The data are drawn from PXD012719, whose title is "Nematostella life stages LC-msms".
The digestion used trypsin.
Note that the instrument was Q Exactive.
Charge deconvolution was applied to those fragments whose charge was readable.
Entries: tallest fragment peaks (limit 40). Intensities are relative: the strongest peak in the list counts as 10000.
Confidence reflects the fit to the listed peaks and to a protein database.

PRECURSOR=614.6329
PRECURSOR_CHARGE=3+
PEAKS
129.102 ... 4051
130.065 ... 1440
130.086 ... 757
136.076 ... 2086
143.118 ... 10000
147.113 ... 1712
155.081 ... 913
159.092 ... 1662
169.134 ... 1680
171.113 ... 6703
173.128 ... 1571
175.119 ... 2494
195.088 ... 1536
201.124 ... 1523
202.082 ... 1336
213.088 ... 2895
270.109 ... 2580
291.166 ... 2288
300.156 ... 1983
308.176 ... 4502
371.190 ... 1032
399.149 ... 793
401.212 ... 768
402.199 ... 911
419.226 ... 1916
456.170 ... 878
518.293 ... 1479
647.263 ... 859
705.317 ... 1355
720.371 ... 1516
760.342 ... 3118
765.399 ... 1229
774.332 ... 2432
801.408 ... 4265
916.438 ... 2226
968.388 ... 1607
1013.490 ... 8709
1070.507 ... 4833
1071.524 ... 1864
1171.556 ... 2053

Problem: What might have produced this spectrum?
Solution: GLEASNVTGPDGEPVQGSK - high, 99%

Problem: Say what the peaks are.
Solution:
143.118: a2
1013.490: y10
171.113: b2
1070.507: y11
308.176: y6^2
801.408: y8
129.102: y1-H2O
213.088: int. PD
270.109: int. GPD
291.166: y3
916.438: y9
1171.556: y12
300.156: b3
419.226: y4
147.113: y1
173.128: int. VT-CO
201.124: int. VT
518.293: y5
202.082: int. SN
371.190: b4
155.081: int. GP
402.199: y4-NH3
399.149: int. PDGE
401.212: y8^2
130.086: y1-NH3

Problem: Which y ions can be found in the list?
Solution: y1, y3, y4, y5, y6, y8, y9, y10, y11 and y12.

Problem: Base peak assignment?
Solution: At m/z 143.118 the ion is a2, which denotes the first 2 residues (GL), charge 1+, minus CO.